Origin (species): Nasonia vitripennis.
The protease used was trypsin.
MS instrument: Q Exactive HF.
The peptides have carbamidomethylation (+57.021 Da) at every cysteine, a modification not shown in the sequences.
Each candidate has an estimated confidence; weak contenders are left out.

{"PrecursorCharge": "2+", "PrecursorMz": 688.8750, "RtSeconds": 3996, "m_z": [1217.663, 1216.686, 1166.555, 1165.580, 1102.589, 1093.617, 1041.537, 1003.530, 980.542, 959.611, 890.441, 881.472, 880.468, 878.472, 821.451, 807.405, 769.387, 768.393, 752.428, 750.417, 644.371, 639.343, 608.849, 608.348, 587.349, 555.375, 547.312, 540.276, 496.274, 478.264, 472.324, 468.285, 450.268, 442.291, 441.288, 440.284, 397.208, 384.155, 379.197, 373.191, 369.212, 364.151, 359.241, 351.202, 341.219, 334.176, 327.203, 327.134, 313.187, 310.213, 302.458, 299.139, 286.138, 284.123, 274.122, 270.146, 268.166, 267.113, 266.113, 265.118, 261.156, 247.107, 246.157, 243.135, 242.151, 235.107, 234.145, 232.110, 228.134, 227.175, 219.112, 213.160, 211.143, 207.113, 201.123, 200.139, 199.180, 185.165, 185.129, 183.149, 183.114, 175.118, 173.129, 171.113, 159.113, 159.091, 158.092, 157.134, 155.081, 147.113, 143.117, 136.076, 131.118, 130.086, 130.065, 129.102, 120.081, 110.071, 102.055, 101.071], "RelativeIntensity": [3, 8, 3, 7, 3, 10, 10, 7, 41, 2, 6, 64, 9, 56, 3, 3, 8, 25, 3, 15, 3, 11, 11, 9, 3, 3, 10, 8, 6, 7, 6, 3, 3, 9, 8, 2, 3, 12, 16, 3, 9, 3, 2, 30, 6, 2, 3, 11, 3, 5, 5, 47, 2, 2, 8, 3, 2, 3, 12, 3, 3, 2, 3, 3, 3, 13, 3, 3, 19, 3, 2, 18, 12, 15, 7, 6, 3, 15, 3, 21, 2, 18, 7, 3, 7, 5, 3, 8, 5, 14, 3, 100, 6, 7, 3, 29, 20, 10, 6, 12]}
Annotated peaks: a(1) = 102.06, Y immonium = 136.08, y(1)-NH3 = 158.09, y(1) = 175.12, b(3)-H2O = 266.11, int GPI = 268.17, b(3) = 284.12, int PIV = 310.21, a(4) = 369.21, b(4)-H2O = 379.20, b(4) = 397.21, b(5)-H2O = 478.26, b(5) = 496.27, y(4) = 540.28, y(9)^2 = 547.31, y(5) = 639.34, y(6) = 768.39, y(7) = 881.47, y(8) = 980.54, y(9) = 1093.62
Possible identities: {"EGPIVIEVTTYR": 0.99}
Chemical formula: C62H101N15O20; Theoretical neutral mass: 1375.7347 Da; Mass error: +0.5 ppm; Bond coverage: 7 of 11; Observed mass: 1375.735 Da; Order not shown by the fragments: E1-P3, T9-Y11